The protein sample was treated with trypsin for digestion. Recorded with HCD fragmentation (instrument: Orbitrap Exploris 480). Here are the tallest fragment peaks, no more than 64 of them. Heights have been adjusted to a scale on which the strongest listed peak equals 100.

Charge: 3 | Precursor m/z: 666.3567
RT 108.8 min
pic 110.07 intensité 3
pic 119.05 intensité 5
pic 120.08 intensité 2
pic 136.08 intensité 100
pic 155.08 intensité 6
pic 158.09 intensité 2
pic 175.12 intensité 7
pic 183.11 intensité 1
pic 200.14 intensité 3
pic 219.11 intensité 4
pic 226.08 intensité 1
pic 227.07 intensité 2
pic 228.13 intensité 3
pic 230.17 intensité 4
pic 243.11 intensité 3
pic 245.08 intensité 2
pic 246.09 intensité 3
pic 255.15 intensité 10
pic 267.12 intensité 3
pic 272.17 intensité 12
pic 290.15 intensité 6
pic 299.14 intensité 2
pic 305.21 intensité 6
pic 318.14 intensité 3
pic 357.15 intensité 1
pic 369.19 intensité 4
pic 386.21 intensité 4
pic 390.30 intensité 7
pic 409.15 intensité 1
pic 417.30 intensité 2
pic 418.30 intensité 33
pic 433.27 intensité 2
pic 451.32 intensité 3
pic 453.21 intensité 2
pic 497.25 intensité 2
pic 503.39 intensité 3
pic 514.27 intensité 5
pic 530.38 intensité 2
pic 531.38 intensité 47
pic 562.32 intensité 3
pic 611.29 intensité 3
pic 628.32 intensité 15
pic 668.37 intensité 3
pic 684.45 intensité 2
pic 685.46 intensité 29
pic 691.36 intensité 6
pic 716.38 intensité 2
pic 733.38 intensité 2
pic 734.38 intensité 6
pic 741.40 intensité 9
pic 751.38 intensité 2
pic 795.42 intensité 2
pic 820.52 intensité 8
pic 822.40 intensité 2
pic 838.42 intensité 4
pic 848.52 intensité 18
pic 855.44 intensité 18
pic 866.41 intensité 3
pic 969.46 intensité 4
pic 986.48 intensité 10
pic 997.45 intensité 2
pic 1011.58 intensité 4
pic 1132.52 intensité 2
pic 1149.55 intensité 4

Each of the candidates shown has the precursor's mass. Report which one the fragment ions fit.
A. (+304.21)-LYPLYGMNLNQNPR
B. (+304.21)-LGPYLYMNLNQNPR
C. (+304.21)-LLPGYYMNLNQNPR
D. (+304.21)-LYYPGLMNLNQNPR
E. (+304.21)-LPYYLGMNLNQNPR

Candidate C. The matched b and y ions number 10 for A, 12 for B, 14 for C, 10 for D and 10 for E.

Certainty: 99%
Fragment annotation:
- 136.08: imm. Y
- 155.08: internal PG
- 158.09: y1-NH3
- 175.12: y1
- 200.14: internal NL-CO
- 228.13: internal NL
- 243.11: internal NQ
- 246.09: internal MN
- 255.15: y2-NH3
- 272.17: y2
- 305.21: cleaved tag
- 318.14: internal PGY
- 357.15: internal NQN
- 369.19: y3-NH3
- 386.21: y3
- 390.30: a1
- 409.15: internal YMN
- 418.30: b1
- 497.25: y4-NH3
- 503.39: a2
- 514.27: y4
- 531.38: b2
- 611.29: y5-NH3
- 628.32: y5
- 685.46: b4
- 741.40: y6
- 820.52: a5
- 838.42: y7-NH3
- 848.52: b5
- 855.44: y7
- 969.46: y8-NH3
- 986.48: y8
- 1011.58: b6
- 1132.52: y9-NH3
- 1149.55: y9